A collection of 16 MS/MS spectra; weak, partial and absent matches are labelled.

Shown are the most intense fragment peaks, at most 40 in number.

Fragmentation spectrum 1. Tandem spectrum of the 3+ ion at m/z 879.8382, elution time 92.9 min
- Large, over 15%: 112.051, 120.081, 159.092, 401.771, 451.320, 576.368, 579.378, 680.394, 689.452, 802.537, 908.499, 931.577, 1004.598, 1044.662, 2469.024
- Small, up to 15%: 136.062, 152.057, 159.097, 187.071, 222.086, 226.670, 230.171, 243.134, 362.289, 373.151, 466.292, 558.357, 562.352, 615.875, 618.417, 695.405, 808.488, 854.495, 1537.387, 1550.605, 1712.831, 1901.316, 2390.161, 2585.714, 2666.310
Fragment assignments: [(451.320, "y1"), (579.378, "y2"), (908.499, "y5"), (576.368, "b3"), (689.452, "b4"), (802.537, "b5"), (931.577, "b6"), (1044.662, "b7"), (562.352, "y2-NH3"), (558.357, "b3-H2O"), (187.071, "internal EG"), (243.134, "internal IE"), (373.151, "internal WEG"), (159.092, "W immonium")]
Best hit: [+304.2071]-GLTLIELWEGLTVDDVQK[+304.2071]
Conf.: 0.90
Elemental formula: C108[13C]14H199N23[15N]4O36; Precursor error: +0.2 ppm; Protein's organism: Homo sapiens

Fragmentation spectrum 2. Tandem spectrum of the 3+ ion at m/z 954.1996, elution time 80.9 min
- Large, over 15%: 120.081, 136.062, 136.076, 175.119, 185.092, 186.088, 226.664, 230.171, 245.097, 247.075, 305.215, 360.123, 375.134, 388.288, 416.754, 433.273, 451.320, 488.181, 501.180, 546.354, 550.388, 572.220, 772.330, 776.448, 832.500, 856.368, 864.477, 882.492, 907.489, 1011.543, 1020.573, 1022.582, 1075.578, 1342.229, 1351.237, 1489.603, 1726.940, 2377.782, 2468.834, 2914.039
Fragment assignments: [(175.119, "y1"), (832.500, "y7"), (416.754, "y7²⁺"), (1075.578, "y10"), (433.273, "b1"), (546.354, "b2"), (776.448, "b4"), (907.489, "b5"), (1020.573, "b6"), (1726.940, "y16-NH3"), (305.215, "cleaved tag")]
Best hit: [+304.2071]-QLTEMLPSILNQLGADSLTSLRR
Conf.: 0.90
Elemental formula: C117[13C]7H215N33[15N]2O39S; Precursor error: -1.5 ppm; Protein's organism: Homo sapiens

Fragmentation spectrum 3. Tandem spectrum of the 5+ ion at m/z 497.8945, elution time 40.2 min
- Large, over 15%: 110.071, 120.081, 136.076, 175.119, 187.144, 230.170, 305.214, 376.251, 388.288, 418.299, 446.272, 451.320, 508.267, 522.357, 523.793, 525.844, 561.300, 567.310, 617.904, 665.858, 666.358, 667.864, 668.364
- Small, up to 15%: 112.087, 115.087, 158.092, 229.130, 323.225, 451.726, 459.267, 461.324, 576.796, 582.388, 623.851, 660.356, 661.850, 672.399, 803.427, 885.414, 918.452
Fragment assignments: [(175.119, "y1"), (459.267, "y4"), (451.726, "y8²⁺"), (508.267, "y9²⁺"), (576.796, "y10²⁺"), (661.850, "y12²⁺"), (376.251, "b1"), (461.324, "b3²⁺"), (525.844, "b4²⁺"), (582.388, "b5²⁺"), (617.904, "b6²⁺"), (158.092, "y1-NH3"), (885.414, "y8-NH3"), (110.071, "H immonium"), (112.087, "R-NH3 immonium"), (305.214, "cleaved tag")]
Best hit: [+304.2071]-ALK[+304.2071]EIAVHIGDRDNAVR
Conf.: 0.99
Elemental formula: C96[13C]14H187N29[15N]4O31; Precursor error: -2.4 ppm; Protein's organism: Homo sapiens

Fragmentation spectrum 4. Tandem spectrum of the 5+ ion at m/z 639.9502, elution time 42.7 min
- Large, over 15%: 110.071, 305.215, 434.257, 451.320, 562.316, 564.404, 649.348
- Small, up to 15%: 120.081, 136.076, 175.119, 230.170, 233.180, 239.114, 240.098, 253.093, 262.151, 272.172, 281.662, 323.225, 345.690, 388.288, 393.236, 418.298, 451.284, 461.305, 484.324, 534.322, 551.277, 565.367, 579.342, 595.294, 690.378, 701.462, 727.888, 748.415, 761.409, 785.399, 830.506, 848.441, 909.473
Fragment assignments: [(451.320, "y1"), (564.404, "y2"), (701.462, "y3"), (434.257, "b1"), (562.316, "b2"), (690.378, "b3"), (761.409, "b4"), (848.441, "b5"), (534.322, "a2"), (110.071, "H immonium"), (120.081, "F immonium"), (305.215, "cleaved tag")]
Best hit: [+304.2071]-EQQASMEEK[+304.2071]FHNELNAHIK[+304.2071]
Conf.: 0.90
Elemental formula: C121[13C]21H226N32[15N]6O42S; Precursor error: +5.7 ppm; Protein's organism: Homo sapiens

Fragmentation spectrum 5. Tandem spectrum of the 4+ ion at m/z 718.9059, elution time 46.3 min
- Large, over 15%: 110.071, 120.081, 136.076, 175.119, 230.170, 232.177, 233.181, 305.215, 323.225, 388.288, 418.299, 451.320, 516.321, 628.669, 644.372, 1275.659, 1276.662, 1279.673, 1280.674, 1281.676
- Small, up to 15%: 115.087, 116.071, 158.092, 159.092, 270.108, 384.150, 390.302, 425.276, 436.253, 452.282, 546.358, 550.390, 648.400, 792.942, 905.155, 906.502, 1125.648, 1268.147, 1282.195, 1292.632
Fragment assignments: [(175.119, "y1"), (425.276, "y4²⁺"), (1125.648, "y6"), (452.282, "b1"), (792.942, "b8²⁺"), (158.092, "y1-NH3"), (120.081, "F immonium"), (136.076, "Y immonium"), (305.215, "cleaved tag")]
Best hit: [+304.2071]-FK[+304.2071]VESEQQYFEIEK[+304.2071]R
Conf.: 0.90
Elemental formula: C113[13C]21H209N25[15N]6O37; Precursor error: -0.3 ppm; Protein's organism: Homo sapiens

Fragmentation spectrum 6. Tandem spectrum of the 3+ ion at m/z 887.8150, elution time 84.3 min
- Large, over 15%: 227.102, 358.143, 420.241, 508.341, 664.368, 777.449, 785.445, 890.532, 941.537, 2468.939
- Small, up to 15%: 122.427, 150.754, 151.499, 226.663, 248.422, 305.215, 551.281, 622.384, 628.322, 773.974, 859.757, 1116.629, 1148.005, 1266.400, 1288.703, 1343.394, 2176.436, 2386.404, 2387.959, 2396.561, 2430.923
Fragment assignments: [(508.341, "y2"), (622.384, "y3"), (785.445, "y4"), (941.537, "y6"), (420.241, "b1"), (551.281, "b2"), (664.368, "b3"), (777.449, "b4"), (890.532, "b5"), (1116.629, "b7"), (227.102, "internal PE"), (358.143, "internal PEM"), (305.215, "cleaved tag")]
Best hit: [+304.2071]-DMIILPEMVGSMVGVYNGK[+304.2071]
Conf.: 0.99
Elemental formula: C106[13C]14H199N23[15N]4O33S3; Precursor error: -0.2 ppm; Protein's organism: Homo sapiens

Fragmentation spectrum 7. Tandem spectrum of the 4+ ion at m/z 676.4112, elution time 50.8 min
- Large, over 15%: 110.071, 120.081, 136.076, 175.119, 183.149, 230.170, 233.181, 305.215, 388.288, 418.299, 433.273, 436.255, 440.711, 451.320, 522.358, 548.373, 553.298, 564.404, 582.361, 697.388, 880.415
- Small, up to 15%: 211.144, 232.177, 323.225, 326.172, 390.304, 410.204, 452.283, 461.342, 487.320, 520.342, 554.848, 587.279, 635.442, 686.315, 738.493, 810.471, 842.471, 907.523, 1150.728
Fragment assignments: [(175.119, "y1"), (1150.728, "y7"), (436.255, "b1"), (136.076, "Y immonium"), (305.215, "cleaved tag")]
Best hit: [+304.2071]-MLGEALSK[+304.2071]NPGYIK[+304.2071]LR
Conf.: 0.60

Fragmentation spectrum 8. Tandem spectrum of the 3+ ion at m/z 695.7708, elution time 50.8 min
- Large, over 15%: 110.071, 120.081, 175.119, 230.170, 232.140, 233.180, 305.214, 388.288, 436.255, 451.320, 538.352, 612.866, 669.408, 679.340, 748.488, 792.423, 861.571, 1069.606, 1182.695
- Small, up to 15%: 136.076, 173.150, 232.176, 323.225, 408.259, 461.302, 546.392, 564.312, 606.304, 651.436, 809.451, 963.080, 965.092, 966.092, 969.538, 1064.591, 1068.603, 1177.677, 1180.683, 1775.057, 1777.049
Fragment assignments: [(451.320, "y1"), (538.352, "y2"), (651.436, "y3"), (748.488, "y4"), (861.571, "y5"), (436.255, "b1"), (564.312, "b2"), (679.340, "b3"), (792.423, "b4"), (612.866, "b5²⁺"), (669.408, "b6²⁺"), (408.259, "a1"), (546.392, "internal IK[+304.2071]"), (305.214, "cleaved tag")]
Best hit: [+304.2071]-MQDIK[+304.2071]LPLSK[+304.2071]
Conf.: 0.99
Elemental formula: C76[13C]21H168N16[15N]6O24S; Precursor error: +2.7 ppm; Protein's organism: Homo sapiens

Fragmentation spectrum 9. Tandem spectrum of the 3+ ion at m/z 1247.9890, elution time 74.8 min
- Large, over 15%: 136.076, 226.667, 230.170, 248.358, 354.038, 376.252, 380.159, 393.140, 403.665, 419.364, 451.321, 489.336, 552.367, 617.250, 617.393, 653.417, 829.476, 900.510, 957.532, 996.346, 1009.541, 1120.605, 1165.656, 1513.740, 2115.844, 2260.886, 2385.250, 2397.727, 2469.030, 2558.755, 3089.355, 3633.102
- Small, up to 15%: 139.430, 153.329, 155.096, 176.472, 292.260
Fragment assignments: [(451.321, "y1"), (552.367, "y2"), (653.417, "y3"), (1165.656, "y8"), (1009.541, "y16²⁺"), (376.252, "b1"), (489.336, "b2"), (617.393, "b3"), (829.476, "b5"), (900.510, "b6"), (957.532, "b7"), (1120.605, "b8"), (393.140, "internal YND"), (136.076, "Y immonium")]
Best hit: [+304.2071]-AIQPDAGYYNDLVPPIGM[+15.9949]LNNPMNAVTTK[+304.2071]
Conf.: 0.90
Elemental formula: C154[13C]14H267N37[15N]4O50S2; Precursor error: +1.3 ppm; Protein's organism: Homo sapiens

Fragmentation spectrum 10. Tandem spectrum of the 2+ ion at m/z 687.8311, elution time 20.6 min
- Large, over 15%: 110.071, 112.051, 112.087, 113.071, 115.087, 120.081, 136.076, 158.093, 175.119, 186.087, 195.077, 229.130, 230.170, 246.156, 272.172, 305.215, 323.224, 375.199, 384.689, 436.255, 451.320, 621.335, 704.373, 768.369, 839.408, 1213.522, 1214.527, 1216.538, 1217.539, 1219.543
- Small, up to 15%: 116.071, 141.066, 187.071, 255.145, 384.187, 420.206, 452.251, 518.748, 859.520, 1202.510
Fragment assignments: [(175.119, "y1"), (246.156, "y2"), (375.199, "y3"), (158.093, "y1-NH3"), (229.130, "y2-NH3"), (112.087, "R-NH3 immonium"), (136.076, "Y immonium"), (305.215, "cleaved tag")]
Best hit: [+304.2071]-YSMQGEEAR
Conf.: 0.90
Elemental formula: C51[13C]7H92N14[15N]2O20S; Precursor error: -6.8 ppm; Protein's organism: Homo sapiens

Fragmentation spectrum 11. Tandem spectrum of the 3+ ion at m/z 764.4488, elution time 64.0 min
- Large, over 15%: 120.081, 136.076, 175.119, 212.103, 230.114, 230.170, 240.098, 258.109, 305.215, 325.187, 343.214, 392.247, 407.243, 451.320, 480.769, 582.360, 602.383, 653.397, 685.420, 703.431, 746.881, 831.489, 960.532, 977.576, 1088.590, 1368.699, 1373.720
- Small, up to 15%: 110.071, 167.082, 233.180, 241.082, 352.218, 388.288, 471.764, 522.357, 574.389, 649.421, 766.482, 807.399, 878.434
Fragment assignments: [(451.320, "y1"), (582.360, "y2"), (653.397, "y3"), (766.482, "y4"), (977.576, "y6"), (392.247, "b1"), (602.383, "b3"), (703.431, "b4"), (831.489, "b5"), (960.532, "b6"), (1088.590, "b7"), (685.420, "b4-H2O"), (574.389, "a3"), (212.103, "internal PN"), (230.114, "internal TQ"), (240.098, "internal QE-H2O"), (258.109, "internal QE"), (325.187, "internal IPN"), (305.215, "cleaved tag")]
Best hit: [+304.2071]-SPLTQEQLIPNLAMK[+304.2071]
Conf.: 0.99
Elemental formula: C90[13C]14H177N21[15N]4O29S; Precursor error: +1.3 ppm; Protein's organism: Homo sapiens

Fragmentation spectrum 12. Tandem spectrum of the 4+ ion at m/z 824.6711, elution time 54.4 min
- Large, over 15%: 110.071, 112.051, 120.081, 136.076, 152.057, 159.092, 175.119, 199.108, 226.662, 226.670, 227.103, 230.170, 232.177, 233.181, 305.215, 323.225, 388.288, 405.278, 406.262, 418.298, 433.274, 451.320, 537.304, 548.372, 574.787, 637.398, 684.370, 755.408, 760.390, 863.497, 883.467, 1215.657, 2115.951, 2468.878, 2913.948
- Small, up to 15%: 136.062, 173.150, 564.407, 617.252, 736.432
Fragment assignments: [(451.320, "y1"), (637.398, "y2"), (863.497, "y4"), (406.262, "b1"), (537.304, "b2"), (684.370, "b3"), (755.408, "b4"), (883.467, "b5"), (120.081, "F immonium"), (159.092, "W immonium"), (305.215, "cleaved tag")]
Best hit: [+304.2071]-TMFAQVESDDEEAK[+304.2071]NEPEWK[+304.2071]
Conf.: 0.90
Elemental formula: C126[13C]21H226N28[15N]6O48S; Precursor error: +0.5 ppm; Protein's organism: Homo sapiens

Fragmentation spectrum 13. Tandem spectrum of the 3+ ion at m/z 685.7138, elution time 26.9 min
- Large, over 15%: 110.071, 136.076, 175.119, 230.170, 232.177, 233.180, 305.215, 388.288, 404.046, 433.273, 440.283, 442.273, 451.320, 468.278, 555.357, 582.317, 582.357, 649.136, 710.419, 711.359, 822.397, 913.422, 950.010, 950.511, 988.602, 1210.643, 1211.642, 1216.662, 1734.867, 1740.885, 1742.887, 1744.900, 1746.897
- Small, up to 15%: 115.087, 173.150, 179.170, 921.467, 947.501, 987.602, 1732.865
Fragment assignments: [(451.320, "y1"), (582.357, "y2"), (710.419, "y3"), (468.278, "b1"), (582.317, "b2"), (711.359, "b3"), (913.422, "b5"), (440.283, "a1"), (136.076, "Y immonium"), (305.215, "cleaved tag")]
Best hit: [+304.2071]-YNESDK[+304.2071]QMK[+304.2071]
Conf.: 0.99
Elemental formula: C71[13C]21H150N16[15N]6O27S; Precursor error: -4.5 ppm; Protein's organism: Homo sapiens

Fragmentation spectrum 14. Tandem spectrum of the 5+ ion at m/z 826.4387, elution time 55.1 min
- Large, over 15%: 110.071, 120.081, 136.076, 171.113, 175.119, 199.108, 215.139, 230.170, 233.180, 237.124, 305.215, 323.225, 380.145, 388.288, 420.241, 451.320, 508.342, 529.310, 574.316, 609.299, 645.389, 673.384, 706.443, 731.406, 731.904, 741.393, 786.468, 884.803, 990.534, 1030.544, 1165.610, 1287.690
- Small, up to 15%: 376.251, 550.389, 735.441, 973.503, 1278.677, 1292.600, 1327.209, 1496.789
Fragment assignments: [(175.119, "y1"), (609.299, "y5"), (1292.600, "y12"), (884.803, "y19³⁺"), (420.241, "b1"), (574.316, "b3"), (673.384, "b4"), (786.468, "b5"), (1165.610, "b8"), (645.389, "a4"), (380.145, "internal TYD"), (136.076, "Y immonium"), (305.215, "cleaved tag")]
Best hit: [+304.2071]-DPGVITYDLPTPPGEK[+304.2071]K[+304.2071]DVSGPMPDSYSPR
Conf.: 0.90
Elemental formula: C166[13C]21H294N38[15N]6O57S; Precursor error: -3.3 ppm; Protein's organism: Homo sapiens

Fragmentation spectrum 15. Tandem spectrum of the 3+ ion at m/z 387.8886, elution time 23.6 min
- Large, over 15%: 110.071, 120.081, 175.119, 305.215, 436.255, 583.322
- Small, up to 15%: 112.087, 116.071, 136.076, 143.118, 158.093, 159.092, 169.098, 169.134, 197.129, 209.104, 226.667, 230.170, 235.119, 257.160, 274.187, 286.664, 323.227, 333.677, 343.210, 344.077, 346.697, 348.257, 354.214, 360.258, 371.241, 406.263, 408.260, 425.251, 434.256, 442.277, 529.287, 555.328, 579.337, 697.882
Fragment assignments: [(175.119, "y1"), (274.187, "y2"), (371.241, "y3"), (442.277, "y4"), (579.337, "y5"), (436.255, "b1"), (583.322, "b2"), (158.093, "y1-NH3"), (257.160, "y2-NH3"), (354.214, "y3-NH3"), (425.251, "y4-NH3"), (408.260, "a1"), (555.328, "a2"), (169.098, "internal AP"), (169.134, "internal PV-CO"), (197.129, "internal PV"), (209.104, "internal HA"), (110.071, "H immonium"), (112.087, "R-NH3 immonium"), (120.081, "F immonium"), (305.215, "cleaved tag")]
Best hit: [+304.2071]-MFHAPVR
Conf.: 0.99
Elemental formula: C47[13C]7H85N13[15N]2O11S; Precursor error: -0.8 ppm; Protein's organism: Homo sapiens

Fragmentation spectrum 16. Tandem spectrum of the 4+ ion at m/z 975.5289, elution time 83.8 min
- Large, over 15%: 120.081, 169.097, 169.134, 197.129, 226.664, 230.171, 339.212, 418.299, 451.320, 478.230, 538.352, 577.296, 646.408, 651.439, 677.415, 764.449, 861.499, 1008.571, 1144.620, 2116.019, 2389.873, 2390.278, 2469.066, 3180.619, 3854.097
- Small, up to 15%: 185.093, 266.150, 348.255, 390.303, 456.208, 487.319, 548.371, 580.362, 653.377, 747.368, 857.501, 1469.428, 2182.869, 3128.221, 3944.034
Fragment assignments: [(451.320, "y1"), (580.362, "y2"), (677.415, "y3"), (339.212, "y3²⁺"), (764.449, "y4"), (861.499, "y5"), (1008.571, "y6"), (418.299, "b1"), (646.408, "b3"), (857.501, "b5"), (1144.620, "b8"), (390.303, "a1"), (169.097, "internal PA"), (169.134, "internal PV-CO"), (185.093, "internal SP"), (197.129, "internal PV"), (266.150, "internal PAP"), (478.230, "internal PPPAD"), (577.296, "internal PPPADV"), (120.081, "F immonium")]
Best hit: [+304.2071]-ILDPNTGEPAPVLSSPPPADVSTFLAFPSPEK[+304.2071]
Conf.: 0.90
Elemental formula: C167[13C]14H282N36[15N]4O54; Precursor error: -0.9 ppm; Protein's organism: Homo sapiens

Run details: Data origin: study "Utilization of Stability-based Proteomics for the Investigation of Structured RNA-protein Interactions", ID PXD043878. Material from Homo sapiens was analysed. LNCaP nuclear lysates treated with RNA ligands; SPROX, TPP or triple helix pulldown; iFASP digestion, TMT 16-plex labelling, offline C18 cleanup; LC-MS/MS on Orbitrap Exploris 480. Conditions of this sample: strain: LNCaP; material: nuclear lysate. Digestion was done with trypsin. The instrument in this experiment was Orbitrap Exploris 480; ions were fragmented by HCD.